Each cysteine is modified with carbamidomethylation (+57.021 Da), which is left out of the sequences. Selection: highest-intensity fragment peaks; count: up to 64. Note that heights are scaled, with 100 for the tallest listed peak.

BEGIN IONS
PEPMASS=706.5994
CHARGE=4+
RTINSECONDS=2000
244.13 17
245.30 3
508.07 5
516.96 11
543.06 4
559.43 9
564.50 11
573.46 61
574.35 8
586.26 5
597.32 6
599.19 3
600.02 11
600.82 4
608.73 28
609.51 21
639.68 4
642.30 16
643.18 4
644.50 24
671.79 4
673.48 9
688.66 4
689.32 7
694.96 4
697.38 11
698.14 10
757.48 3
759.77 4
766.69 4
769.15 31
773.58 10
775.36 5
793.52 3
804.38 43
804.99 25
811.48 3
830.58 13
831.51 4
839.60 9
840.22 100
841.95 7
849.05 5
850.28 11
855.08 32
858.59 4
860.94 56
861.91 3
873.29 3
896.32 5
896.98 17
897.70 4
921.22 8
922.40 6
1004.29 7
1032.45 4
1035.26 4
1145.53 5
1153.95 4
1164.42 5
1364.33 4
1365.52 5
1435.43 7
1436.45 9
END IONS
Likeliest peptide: FKHLATGNYLAAEENPSYKGDASDPK
Probability: 99%
Molecular formula: C125H187N33O42 | Theoretical neutral mass: 2822.3511 Da | Bond coverage: 11 of 25 | From protein: Inositol 1,4,5-trisphosphate-gated calcium channel ITPR3 (ITPR3, Q14573) | Location: 306-331 | Organism: Homo sapiens | Order taken from the database: F1-K2, H3-L4, T6-Y9, P16-D21, A22-D24, P25-K26
Peak labels: [(244.13, "y2+"), (508.07, "b4-H2O+"), (516.96, "y5+"), (573.46, "b10++"), (597.32, "b5+"), (608.73, "b11++"), (639.68, "y12++"), (644.50, "b12++"), (759.77, "y14-H2O++"), (766.69, "y22+++"), (769.15, "y14++"), (773.58, "b14++"), (804.38, "y15++"), (830.58, "b15++ or y16-H2O++"), (840.22, "y16++"), (850.28, "y24+++"), (860.94, "b24+++"), (896.32, "y17++"), (1032.45, "b9+"), (1153.95, "b21++"), (1164.42, "y11+")]

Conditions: The sample was taken from Homo sapiens. Recorded for this sample: material: cultured cells; health: colorectal cancer; mixed cell lines: SW480 (non-metastatic) and SW620 (metastatic). Digest: trypsin. The measurements were made on LTQ Orbitrap Velos. Expect fragment mass errors of up to 0.5 m/z.